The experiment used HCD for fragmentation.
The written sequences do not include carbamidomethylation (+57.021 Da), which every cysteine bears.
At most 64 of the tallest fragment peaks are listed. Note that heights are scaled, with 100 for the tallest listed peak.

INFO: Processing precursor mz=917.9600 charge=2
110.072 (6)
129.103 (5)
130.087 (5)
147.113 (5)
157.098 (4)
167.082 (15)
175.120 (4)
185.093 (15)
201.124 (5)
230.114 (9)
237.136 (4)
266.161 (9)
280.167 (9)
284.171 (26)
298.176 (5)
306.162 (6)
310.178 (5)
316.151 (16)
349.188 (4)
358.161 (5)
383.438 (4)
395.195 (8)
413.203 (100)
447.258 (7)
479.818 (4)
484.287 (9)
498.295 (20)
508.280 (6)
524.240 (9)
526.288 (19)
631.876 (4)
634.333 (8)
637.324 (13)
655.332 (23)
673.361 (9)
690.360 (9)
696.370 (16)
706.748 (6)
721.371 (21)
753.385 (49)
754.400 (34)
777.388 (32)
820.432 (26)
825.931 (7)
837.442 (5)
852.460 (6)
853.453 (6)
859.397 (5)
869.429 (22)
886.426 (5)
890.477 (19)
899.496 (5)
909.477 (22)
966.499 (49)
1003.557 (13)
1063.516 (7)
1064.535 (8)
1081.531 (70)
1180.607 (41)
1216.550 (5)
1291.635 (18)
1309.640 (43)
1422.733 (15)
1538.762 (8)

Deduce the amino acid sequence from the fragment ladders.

Neutral precursor mass: 1833.905 Da, from m/z 917.9600 at charge 2+.

y series, read from the C-terminus, starting from water plus a proton (19.018):
y1 147.113: +128.095 = K
y2 284.171: +137.058 = H
y4 484.287: +200.116 = possibly L/I + S, or T + V
y6 696.370: +212.083 = possibly D + P
y7 753.385: +57.015 = G
y8 852.460: +99.075 = V
y9 909.477: +57.017 = G
y10 966.499: +57.022 = G
y11 1081.531: +115.032 = D
y12 1180.607: +99.076 = V
y13 1309.640: +129.033 = E
y14 1422.733: +113.093 = L/I
Beyond the last y ion, up to the whole peptide (MH+): 412.18 = residues left unassigned

b fragments, read from the N-terminus, starting with one proton (1.007):
b2 185.093: +184.086 = possibly P + S
b3 298.176: +113.083 = L/I
b4 413.203: +115.027 = D
b5 526.288: +113.085 = L/I
b6 655.332: +129.044 = E
b7 754.400: +99.068 = V
b8 869.429: +115.029 = D

What the steps support is <gap 184.086>LDLEVDGGVG<gap 212.083><gap 200.116>HK; they leave the rest open. Leu and Ile weigh the same, so both are written L.

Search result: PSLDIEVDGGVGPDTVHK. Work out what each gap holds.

PS weighs 184.085, for the gap of 184.086.
PD weighs 212.080, for the gap of 212.083.
TV weighs 200.116, for the gap of 200.116.
The peptide's calculated mass is 1833.911 Da.

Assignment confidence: confident
Fragment ions: 147.113 is y1 | 284.171 is y2 | 484.287 is y4 | 696.370 is y6 | 753.385 is y7 | 852.460 is y8 | 909.477 is y9 | 966.499 is y10 | 1081.531 is y11 | 1180.607 is y12 | 1309.640 is y13 | 1422.733 is y14 | 825.931 is y16^2+ | 185.093 is b2 | 298.176 is b3 | 413.203 is b4 | 526.288 is b5 | 655.332 is b6 | 754.400 is b7 | 869.429 is b8 | 129.103 is y1-H2O | 130.087 is y1-NH3 | 266.161 is y2-H2O | 1063.516 is y11-H2O | 1291.635 is y13-H2O | 167.082 is b2-H2O | 280.167 is b3-H2O | 395.195 is b4-H2O | 508.280 is b5-H2O | 637.324 is b6-H2O | 1064.535 is b11-H2O | 157.098 is a2 | 498.295 is a5 | 201.124 is SL internal | 237.136 is VH internal | 316.151 is SLD internal | 358.161 is DIE internal | 110.072 is immonium H